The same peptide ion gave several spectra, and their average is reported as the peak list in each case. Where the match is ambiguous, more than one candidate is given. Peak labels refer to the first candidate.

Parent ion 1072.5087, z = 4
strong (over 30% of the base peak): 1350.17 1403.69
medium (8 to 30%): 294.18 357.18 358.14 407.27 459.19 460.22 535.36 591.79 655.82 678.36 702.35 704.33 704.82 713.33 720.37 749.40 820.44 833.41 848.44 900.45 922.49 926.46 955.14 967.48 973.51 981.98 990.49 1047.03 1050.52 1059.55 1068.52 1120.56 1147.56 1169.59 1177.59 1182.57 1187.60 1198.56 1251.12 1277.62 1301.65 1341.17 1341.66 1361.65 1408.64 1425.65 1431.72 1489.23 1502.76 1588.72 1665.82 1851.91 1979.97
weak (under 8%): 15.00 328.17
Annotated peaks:
- y21++, 1350.17
- y11+, 1403.69
- b14+, 1588.72
- b9+, 967.48
- b13++, 713.33
- b13+, 1425.65
- b8+, 820.44
- y21+++, 900.45
- y13+, 1665.82
- b11+, 1182.57
- y21-NH3++, 1341.66
- b13-NH3++, 704.82
- b3+, 357.18
- y12+, 1502.76
- y14+, 1851.91
- y18++, 1177.59
- b7+, 749.40
- y19++, 1251.12
- y20++, 1301.65
- y9+, 1187.60
- y16++, 1047.03
- b12++, 655.82
- b10+, 1068.52
- y15++, 990.49
- y8+, 1059.55
- y14++, 926.46
- y17++, 1120.56
- y23++, 1489.23
- int. PTFN, 460.22
- b6+, 678.36
- y15+, 1979.97
- y21-H2O++, 1341.17
- b13-CH4SO+, 1361.65
- y2+, 294.18
- int. TNQD, 459.19
- y7+, 922.49
- b10-H2O+, 1050.52
- y15-NH3++, 981.98
- int. PTFNFL, 720.37
- b13-H2O++, 704.33
- y13++, 833.41
- y11++, 702.35
- y4+, 535.36
- int. NQD, 358.14
- y3+, 407.27
- b11++, 591.79
Possible sequences:
- INELAHAAM(ox)TNQDYPTFNFLQWYVSEQHEEEKLFK | 0.99
Mods: oxidation on M9; Molecular formula: C195H280N48O60S; Calculated mass: 4286.0055 Da; Bond coverage: 26 of 34

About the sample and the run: Derived from Escherichia coli. Ions fragmented via HCD.